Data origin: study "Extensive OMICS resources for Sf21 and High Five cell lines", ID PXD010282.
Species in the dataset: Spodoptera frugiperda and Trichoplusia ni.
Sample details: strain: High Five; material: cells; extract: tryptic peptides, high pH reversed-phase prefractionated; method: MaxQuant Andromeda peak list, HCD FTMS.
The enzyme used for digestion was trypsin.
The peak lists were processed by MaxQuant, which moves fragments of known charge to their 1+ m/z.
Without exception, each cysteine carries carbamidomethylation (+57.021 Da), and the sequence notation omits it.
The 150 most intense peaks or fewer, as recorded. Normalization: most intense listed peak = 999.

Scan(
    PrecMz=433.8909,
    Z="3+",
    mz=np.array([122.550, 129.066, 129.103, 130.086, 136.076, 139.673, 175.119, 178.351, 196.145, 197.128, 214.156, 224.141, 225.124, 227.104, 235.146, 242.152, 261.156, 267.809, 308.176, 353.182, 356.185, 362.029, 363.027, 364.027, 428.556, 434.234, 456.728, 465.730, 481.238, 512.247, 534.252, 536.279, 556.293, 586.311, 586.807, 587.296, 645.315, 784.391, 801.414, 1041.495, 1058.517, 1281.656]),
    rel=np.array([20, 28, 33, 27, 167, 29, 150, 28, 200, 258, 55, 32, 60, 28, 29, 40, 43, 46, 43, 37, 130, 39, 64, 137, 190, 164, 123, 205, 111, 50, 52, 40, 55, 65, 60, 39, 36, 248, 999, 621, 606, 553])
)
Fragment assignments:
y1 175.119
y6 801.414
y7++ 465.730
y8 1058.517
y9++ 586.311
b2 242.152
y4-NH3 556.293
y6-NH3 784.391
y7-H2O++ 456.728
y8-NH3 1041.495
b2-H2O 224.141
b2-NH3 225.124
b3-NH3 353.182
b4-H2O 481.238
a2 214.156
internal EP 227.104
Best match: QLQEPMQNRR
Confidence in the match: 99%
Modified residues: none | Calculated monoisotopic mass: 1298.6514 Da | Precursor error: -0.4 ppm | Share of listed intensity explained: 58% | Bonds covered: 5 of 9 | From protein: Spectrin beta chain, non-erythrocytic 1 isoform X1 (LOC113507246, A0A7E5WZP3) | Protein's organism: Trichoplusia ni | Residues whose order the peaks leave open: P5-R9